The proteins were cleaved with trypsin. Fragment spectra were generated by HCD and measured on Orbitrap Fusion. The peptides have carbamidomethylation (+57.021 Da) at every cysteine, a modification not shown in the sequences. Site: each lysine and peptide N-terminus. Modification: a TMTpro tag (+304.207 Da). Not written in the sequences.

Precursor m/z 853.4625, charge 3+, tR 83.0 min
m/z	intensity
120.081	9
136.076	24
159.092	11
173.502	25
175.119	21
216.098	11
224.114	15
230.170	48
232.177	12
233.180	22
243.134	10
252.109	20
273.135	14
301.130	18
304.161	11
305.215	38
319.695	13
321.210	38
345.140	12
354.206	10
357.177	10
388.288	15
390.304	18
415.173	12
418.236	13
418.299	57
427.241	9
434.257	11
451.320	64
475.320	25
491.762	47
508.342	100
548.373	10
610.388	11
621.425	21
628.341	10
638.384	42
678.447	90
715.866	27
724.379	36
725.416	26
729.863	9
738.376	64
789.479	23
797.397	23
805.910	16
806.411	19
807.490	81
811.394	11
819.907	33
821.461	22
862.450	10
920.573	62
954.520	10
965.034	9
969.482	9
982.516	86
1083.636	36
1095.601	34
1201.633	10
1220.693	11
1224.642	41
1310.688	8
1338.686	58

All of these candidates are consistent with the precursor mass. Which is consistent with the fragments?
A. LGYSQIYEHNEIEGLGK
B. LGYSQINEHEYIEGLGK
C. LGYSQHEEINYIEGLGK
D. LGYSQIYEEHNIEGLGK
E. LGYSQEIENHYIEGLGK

E, sequence LGYSQEIENHYIEGLGK. A count of matched b and y ions gives 12 for A, 14 for B, 14 for C, 12 for D and 19 for E.

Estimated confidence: confident, 99%
Peak labels: 508.342: y2, 678.447: y4, 982.516: b6, 807.490: y5, 738.376: b10^2, 451.320: y1, 920.573: y6, 1338.686: b9, 418.299: b1, 638.384: b3, 1224.642: b8, 305.215: whole tag, 1083.636: y7, 1095.601: b7, 819.907: b11^2, 725.416: b4, 475.320: b2, 136.076: Imm-Y, 789.479: y5-18, 621.425: y3, 252.109: internal NH, 301.130: internal HY, 390.304: a1, 224.114: internal NH-28, 273.135: internal HY-28, 415.173: internal NHY, 345.140: internal SQE, 610.388: a3, 216.098: internal SQ, 1220.693: y8, 811.394: b11-17^2, 243.134: internal EI, 954.520: a6, 357.177: internal IEN, 729.863: b10-17^2, 969.482: b14^2, 1310.688: a9